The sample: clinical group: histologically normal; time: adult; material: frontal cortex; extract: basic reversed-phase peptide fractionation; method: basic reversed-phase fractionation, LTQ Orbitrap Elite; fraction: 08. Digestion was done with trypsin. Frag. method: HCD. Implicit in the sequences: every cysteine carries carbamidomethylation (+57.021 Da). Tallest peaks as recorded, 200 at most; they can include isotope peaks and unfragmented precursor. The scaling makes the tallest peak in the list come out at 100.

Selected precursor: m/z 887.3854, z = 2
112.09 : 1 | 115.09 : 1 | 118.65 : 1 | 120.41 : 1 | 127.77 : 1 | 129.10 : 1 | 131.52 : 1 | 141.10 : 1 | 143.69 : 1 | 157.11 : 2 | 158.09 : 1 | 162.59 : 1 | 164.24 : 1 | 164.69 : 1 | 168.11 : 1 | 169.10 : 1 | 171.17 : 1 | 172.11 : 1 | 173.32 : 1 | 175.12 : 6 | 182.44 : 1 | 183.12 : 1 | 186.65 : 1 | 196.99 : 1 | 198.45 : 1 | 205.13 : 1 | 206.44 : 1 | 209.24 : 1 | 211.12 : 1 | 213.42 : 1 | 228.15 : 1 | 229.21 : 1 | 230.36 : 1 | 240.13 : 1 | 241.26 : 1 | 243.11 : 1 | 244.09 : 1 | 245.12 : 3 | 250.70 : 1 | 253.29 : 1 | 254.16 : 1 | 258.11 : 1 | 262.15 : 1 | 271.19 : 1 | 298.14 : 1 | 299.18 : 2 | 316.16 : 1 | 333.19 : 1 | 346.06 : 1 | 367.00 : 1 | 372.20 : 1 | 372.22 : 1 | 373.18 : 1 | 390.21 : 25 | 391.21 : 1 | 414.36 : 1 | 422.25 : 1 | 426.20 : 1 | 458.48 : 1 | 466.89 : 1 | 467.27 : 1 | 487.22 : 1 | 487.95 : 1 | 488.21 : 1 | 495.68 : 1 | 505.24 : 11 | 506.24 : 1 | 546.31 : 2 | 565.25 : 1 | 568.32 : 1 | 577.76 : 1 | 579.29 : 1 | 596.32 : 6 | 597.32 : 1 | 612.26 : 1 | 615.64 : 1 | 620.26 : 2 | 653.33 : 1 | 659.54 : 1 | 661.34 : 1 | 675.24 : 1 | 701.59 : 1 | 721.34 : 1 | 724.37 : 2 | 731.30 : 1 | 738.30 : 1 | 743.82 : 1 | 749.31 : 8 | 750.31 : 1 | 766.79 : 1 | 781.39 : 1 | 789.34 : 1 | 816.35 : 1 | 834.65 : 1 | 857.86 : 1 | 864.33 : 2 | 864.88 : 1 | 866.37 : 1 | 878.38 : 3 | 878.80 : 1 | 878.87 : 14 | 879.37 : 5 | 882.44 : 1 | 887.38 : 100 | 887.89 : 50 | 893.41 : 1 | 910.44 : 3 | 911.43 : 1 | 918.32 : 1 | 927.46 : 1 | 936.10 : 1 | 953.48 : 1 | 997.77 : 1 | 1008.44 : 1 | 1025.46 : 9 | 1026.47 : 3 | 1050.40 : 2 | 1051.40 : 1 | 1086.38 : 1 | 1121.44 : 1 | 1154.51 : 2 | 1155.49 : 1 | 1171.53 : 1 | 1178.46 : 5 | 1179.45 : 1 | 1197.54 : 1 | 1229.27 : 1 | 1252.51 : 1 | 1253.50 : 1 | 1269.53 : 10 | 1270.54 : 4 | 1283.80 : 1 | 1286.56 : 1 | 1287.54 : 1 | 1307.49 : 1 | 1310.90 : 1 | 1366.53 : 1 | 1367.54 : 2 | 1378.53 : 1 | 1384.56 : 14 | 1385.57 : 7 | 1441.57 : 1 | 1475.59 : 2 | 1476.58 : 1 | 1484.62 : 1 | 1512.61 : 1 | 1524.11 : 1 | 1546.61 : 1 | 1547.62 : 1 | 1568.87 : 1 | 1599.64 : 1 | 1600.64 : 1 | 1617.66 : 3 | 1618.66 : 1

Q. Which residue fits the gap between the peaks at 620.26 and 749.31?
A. A difference of 129.05 is observed; it matches glutamate (E), residue mass 129.04.

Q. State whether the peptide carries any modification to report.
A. No, there is none to report.

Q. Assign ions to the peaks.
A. 112.09 immonium R-NH3; 141.10 internal AP-CO; 157.11 y1-H2O; 158.09 y1-NH3; 169.10 internal AP; 175.12 y1; 211.12 b2-NH3; 228.15 b2; 240.13 internal AAP; 244.09 internal DGA; 245.12 y2-NH3; 258.11 internal AEG; 262.15 y2; 271.19 a3; 298.14 internal PAE; 299.18 b3; 316.16 y3-NH3; 333.19 y3; 372.20 y4-H2O; 373.18 y4-NH3; 390.21 y4; 391.21 y4 isotope; 426.20 internal PAEGA; 467.27 b5; 487.22 y5-H2O; 488.21 y5-NH3; 505.24 y5; 506.24 y5 isotope; 568.32 a6; 577.76 b12 2+; 579.29 b6-NH3; 596.32 b6; 597.32 b6 isotope; 620.26 y6; 653.33 b7; 724.37 b8; 731.30 y7-H2O; 738.30 y15 2+; 749.31 y7; 750.31 y7 isotope; 781.39 b9; 864.33 y8; 878.38 p-H2O 2+; 878.87 p-NH3 2+; 879.37 p-NH3 2+ isotope; 882.44 a10; 887.38 p 2+; 887.89 p 2+ isotope; 893.41 b10-NH3; 910.44 b10; 911.43 b10 isotope; 1008.44 b11-NH3; 1025.46 b11; 1026.47 b11 isotope; 1050.40 y10; 1051.40 y10 isotope; 1121.44 y11; 1154.51 b12; 1178.46 y12; 1179.45 y12 isotope; 1252.51 b13-NH3; 1253.50 b13-NH3 isotope; 1269.53 b13; 1270.54 b13 isotope; 1307.49 y13; 1367.54 b14-NH3; 1378.53 y14; 1384.56 b14; 1385.57 b14 isotope; 1475.59 y15; 1476.58 y15 isotope; 1484.62 a16; 1512.61 b16; 1546.61 y16; 1547.62 y16 isotope; 1599.64 b17; 1600.64 b17 isotope; 1617.66 y17; 1618.66 y17 isotope

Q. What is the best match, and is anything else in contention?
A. RAAPAEGAGEDEDDGASR
Posterior probability: 99%
Other possibilities: none in contention

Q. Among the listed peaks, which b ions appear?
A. b2, b3, b5, b6, b7, b8, b9, b10, b11, b12, b13, b14, b16 and b17.

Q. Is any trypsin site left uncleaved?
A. 1 altogether: after R1.